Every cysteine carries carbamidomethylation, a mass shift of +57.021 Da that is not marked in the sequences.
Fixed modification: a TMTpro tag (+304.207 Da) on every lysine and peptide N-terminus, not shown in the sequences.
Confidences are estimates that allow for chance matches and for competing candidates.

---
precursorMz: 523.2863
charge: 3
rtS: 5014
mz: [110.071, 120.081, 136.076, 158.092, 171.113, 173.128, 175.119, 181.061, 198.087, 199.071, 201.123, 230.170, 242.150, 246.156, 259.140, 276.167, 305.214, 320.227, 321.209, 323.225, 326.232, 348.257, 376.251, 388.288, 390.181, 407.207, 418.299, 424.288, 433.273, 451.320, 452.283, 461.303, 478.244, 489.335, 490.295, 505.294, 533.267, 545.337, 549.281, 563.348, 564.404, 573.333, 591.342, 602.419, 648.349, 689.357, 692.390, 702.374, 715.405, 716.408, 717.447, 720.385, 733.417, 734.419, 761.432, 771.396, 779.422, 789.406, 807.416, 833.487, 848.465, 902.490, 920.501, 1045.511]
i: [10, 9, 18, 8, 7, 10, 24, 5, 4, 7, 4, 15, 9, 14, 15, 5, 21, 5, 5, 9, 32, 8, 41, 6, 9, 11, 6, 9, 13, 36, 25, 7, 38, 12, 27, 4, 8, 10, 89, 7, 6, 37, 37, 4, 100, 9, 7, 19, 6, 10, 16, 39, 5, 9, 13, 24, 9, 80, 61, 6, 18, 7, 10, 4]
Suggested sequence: AGGTESIVAAMTR - very strong
PTMs: only the fixed ones | Mass error: +0.7 ppm | Share of listed intensity explained: 69% | Protein match: Armadillo repeat-containing protein 6 (Armc6, Q8BNU0) | Organism: Mus musculus
Ion assignments: [(158.092, "y1-17"), (171.113, "internal-VA"), (173.128, "internal-SI-28"), (175.119, "y1"), (201.123, "internal-SI"), (242.150, "internal-VAA"), (259.140, "y2-17"), (276.167, "y2"), (305.214, "intact tag"), (348.257, "a1"), (376.251, "b1"), (390.181, "y3-17"), (407.207, "y3"), (433.273, "b2"), (478.244, "y4"), (490.295, "b3"), (549.281, "y5"), (563.348, "a4"), (573.333, "b4-18"), (591.342, "b4"), (648.349, "y6"), (692.390, "a5"), (702.374, "b5-18"), (720.385, "b5"), (761.432, "y7"), (779.422, "a6"), (789.406, "b6-18"), (807.416, "b6"), (848.465, "y8"), (902.490, "b7-18"), (920.501, "b7")]

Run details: Sample from Mus musculus. Protease for the digest: trypsin. The peptides were measured on Orbitrap Fusion Lumos.